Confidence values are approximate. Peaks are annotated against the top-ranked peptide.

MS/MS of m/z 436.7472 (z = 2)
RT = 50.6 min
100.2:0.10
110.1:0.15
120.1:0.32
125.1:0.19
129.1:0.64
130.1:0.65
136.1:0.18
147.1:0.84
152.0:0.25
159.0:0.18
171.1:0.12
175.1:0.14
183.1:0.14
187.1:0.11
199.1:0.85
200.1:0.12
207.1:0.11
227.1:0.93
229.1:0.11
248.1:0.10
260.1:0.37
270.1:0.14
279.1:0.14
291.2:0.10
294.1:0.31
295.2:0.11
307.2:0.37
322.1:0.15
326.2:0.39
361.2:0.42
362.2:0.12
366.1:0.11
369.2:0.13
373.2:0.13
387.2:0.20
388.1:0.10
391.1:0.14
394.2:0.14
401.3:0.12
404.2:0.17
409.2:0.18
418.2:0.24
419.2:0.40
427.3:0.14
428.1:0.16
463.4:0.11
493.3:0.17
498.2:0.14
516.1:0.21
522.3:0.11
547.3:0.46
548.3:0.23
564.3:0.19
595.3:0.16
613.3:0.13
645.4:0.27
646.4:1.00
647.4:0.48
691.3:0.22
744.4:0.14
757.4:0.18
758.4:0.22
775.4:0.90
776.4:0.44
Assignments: y1-18 (129.1); y1 (147.1); imm. W (159.0); a2 (199.1); b2 (227.1); y2 (260.1); b3 (326.2); y3 (361.2); y3 iso1 (362.2); y4 (547.3); b5-18 (595.3); b5 (613.3); y5 (646.4); y5 iso1 (647.4); y6-18 (757.4); y6 (775.4); y6 iso1 (776.4)
Peptide call: PEVWTLK
Probability: 0.99
Also possible: none
Modified residues: none; Elemental formula: C42H65N9O11; Monoisotopic mass: 871.4804 Da; Error: -0.6 ppm; Bonds covered: 6 of 6; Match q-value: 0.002; Protein match: Proteasome activator complex subunit 2 (PSME2, Q9UL46)

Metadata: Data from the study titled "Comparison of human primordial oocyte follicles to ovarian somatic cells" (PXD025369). The sample was taken from Homo sapiens. The proteins were cleaved with trypsin. How were the spectra acquired? On Orbitrap Eclipse, using HCD. Expect fragment mass errors of up to 0.5 m/z.